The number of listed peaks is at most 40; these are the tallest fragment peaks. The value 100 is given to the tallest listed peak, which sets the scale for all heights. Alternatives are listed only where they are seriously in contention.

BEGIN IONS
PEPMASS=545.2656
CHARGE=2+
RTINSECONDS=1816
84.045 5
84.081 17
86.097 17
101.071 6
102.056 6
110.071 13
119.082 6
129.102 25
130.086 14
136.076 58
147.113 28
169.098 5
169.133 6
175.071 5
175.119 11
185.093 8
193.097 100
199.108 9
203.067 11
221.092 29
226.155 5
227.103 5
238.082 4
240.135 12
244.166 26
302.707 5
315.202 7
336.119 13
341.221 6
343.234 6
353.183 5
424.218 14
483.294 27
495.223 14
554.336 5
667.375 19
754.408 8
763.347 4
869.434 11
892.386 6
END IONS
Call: GYDSP[+15.9949]APAAPK (0.75); something else (0.25)
Neutral mass: 1088.517 Da
Fragment assignments: 147.113: y1 | 244.166: y2 | 315.202: y3 | 483.294: y5 | 667.375: y7 | 754.408: y8 | 869.434: y9 | 221.092: b2 | 336.119: b3 | 129.102: y1-18 | 130.086: y1-17 | 226.155: y2-18 | 193.097: a2 | 169.098: int AP | 175.071: int DS-28 | 185.093: int P[+15.9949]A | 203.067: int DS | 240.135: int APA | 353.183: int P[+15.9949]APA | 424.218: int P[+15.9949]APAA | 84.081: immonium K-17 | 136.076: immonium Y

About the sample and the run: The study's record names Caenorhabditis elegans and Homo sapiens. Cleavage enzyme: trypsin. Instrument: Q Exactive HF (fragmentation by HCD).